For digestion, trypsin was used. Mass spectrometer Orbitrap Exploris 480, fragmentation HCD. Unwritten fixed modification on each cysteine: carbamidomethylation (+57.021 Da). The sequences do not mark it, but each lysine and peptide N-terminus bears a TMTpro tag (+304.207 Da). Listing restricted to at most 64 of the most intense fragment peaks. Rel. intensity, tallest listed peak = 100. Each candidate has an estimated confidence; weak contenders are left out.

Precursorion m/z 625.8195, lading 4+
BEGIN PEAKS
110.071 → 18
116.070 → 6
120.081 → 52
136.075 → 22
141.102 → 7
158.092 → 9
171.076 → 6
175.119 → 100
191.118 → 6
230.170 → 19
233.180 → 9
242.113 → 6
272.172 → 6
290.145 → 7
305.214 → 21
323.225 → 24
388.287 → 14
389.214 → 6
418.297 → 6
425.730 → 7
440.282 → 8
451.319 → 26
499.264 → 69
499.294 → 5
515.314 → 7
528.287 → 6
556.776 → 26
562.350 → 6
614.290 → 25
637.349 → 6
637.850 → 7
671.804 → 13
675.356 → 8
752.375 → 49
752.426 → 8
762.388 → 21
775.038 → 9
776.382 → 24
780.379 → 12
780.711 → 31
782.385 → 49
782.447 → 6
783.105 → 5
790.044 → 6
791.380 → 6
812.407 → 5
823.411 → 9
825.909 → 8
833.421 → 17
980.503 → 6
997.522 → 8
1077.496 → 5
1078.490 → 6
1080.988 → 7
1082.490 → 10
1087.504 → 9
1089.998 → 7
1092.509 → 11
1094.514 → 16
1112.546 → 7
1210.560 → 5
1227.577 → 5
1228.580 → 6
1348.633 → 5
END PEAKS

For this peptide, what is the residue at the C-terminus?
Arginine, R.

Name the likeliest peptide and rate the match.
YKEEN(+0.98)DDFASFRVDR (prob. 99%)

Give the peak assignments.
{"y1": 175.119, "y8++": 499.264, "imm(F)": 120.081, "b7++": 752.375, "y9++": 556.776, "y10++": 614.290, "imm(Y)": 136.075, "y6-NH3": 762.388, "tag ion": 305.214, "y7-NH3": 833.421, "y11++": 671.804, "y1-NH3": 158.092, "a1": 440.282, "y5-NH3": 675.356, "y8": 997.522, "b8++": 825.909, "b3++": 515.314, "y7++": 425.730, "y2": 290.145, "b5++ isotope": 637.850, "y9": 1112.546, "b5++": 637.349, "y8-NH3": 980.503, "internal KE": 562.350, "y3": 389.214, "y4-NH3": 528.287, "y10 isotope": 1228.580, "y10": 1227.577}

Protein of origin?
Histidine-rich glycoprotein (HRG, P04196), residues 165 to 179.

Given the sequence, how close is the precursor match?
The calculated value is m/z 625.8205, and the resulting error is -1.5 ppm.

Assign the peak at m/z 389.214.
m/z 389.214 is y3: the last 3 residues (VDR), charge 1+.

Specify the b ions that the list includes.
b3, b5, b7 and b8.